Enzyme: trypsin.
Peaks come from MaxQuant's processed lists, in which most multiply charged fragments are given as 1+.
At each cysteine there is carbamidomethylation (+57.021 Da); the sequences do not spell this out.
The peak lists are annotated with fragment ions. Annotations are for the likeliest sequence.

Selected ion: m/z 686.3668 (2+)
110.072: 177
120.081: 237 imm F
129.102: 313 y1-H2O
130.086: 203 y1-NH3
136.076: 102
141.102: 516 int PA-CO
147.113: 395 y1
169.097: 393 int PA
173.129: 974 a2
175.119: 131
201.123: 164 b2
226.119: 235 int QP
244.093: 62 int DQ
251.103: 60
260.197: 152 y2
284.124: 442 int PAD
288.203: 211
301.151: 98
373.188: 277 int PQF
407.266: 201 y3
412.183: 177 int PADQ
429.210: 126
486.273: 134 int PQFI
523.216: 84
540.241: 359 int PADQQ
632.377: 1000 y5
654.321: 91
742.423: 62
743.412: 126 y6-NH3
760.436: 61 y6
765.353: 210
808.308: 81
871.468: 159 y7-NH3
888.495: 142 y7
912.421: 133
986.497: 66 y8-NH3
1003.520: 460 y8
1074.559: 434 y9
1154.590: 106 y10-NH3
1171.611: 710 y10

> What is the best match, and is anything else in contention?
SLPADQQPQFIK, confident, 99%

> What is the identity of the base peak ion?
m/z 632.377 = y5; the last 5 residues (PQFIK), charge 1+.

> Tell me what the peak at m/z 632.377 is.
m/z 632.377 is labelled y5, which refers to the last 5 residues (PQFIK), charge 1+.